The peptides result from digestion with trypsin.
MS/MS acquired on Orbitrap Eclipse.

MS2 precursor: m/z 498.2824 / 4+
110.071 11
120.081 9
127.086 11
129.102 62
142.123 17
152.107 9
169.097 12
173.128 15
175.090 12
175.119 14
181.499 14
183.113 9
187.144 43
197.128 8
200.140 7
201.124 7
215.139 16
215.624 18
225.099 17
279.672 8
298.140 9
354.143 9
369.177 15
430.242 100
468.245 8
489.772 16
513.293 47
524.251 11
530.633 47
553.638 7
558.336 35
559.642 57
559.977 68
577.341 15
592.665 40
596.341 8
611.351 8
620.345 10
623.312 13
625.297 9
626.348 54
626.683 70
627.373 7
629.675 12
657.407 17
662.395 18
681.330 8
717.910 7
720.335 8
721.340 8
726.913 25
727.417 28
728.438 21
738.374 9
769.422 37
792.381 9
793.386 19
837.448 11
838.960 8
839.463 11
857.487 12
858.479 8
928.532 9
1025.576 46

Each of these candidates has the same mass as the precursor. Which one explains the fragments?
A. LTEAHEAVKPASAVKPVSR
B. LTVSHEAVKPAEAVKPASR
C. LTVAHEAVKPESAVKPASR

Best fit: B
In terms of matched b and y ions, the counts are 5 for A, 21 for B and 12 for C.

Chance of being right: 0.99
Fragment assignments:
175.119  y1+
430.242  y4+
215.624  y4++
558.336  y5+
279.672  y5++
657.407  y6+
728.438  y7+
857.487  y8+
1025.576  y10+
513.293  y10++
577.341  y11++
662.395  y13++
726.913  y14++
530.633  y15+++
838.960  y16++
559.642  y16+++
592.665  y17+++
626.348  y18+++
215.139  b2+
738.374  b7+
837.448  b8+
717.910  y14-H2O++
197.128  b2-H2O+
187.144  a2+
169.097  int PA
173.128  int TV-CO
183.113  int TV-H2O
201.124  int TV
225.099  int SH
298.140  int PAE
354.143  int SHE
369.177  int PAEA
468.245  int PAEAV
596.341  int PAEAVK
110.071  H immonium
559.977  y16+++ M+1
626.683  y18+++ M+1
727.417  y14++ M+1
839.463  y16++ M+1